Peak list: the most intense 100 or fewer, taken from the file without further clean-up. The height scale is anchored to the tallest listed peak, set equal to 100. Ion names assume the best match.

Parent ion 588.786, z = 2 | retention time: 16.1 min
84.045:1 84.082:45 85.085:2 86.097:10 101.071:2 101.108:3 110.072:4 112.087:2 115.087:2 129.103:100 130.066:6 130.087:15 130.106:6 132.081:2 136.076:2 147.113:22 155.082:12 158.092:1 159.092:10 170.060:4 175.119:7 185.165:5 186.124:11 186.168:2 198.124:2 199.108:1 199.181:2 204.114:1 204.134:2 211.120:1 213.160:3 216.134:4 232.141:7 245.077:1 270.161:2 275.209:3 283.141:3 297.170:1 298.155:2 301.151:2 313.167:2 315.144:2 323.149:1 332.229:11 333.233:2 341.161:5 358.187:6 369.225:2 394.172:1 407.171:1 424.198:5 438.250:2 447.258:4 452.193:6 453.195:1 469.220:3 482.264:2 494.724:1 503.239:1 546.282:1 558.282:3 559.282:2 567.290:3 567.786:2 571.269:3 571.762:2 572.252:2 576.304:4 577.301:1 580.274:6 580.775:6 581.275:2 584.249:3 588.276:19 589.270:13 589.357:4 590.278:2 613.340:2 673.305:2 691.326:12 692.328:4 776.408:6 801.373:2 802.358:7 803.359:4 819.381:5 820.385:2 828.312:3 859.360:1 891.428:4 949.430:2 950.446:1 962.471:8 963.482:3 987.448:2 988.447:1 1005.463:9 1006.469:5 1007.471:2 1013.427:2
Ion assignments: 84.05: imm(E-H2O), 84.08: imm(K-NH3), 85.09: imm(K-NH3) isotope, 101.07: imm(Q), 101.11: imm(K), 129.10: y1-H2O, 130.09: y1-NH3, 130.11: y1-H2O isotope, 147.11: y1, 159.09: imm(W), 275.21: y2, 301.15: int DGK, 332.23: y3, 333.23: y3 isotope, 341.16: b2-NH3, 358.19: b2, 447.26: y4, 469.22: b3-NH3, 494.72: y8-NH3²⁺, 503.24: y8²⁺, 558.28: y5-H2O, 559.28: y5-H2O isotope, 576.30: y5, 577.30: y5 isotope, 580.27: precursor-NH3²⁺, 580.78: precursor-NH3²⁺ isotope, 581.28: precursor-NH3²⁺ 2nd isotope, 584.25: b4-NH3, 673.31: y6-H2O, 691.33: y6, 692.33: y6 isotope, 801.37: y7-H2O, 802.36: y7-NH3, 803.36: y7-NH3 isotope, 819.38: y7, 820.39: y7 isotope, 828.31: b6-NH3, 987.45: y8-H2O, 988.45: y8-H2O isotope, 1005.46: y8, 1006.47: y8 isotope, 1007.47: y8 2nd isotope, 1013.43: b8-NH3
Candidate peptides: {"(carb)-KWQDEDGKK": "99%"}
Modified residues: carbamylation on the N-terminus | Elemental formula: C50H77N15O18 | Monoisotopic mass: 1175.5571 Da | Matched intensity: 62% | Cleavages seen: 8 of 8 | Protein match: Large ribosomal subunit protein uL3 (RPL3, P39023) | Position in protein: 136-144 | Protein's organism: Homo sapiens | Precursor neutral mass: 1175.557 Da | Order not shown by the fragments: none

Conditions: Origin (species): Homo sapiens. Proteins were digested with trypsin. MS2 fragmentation method: HCD.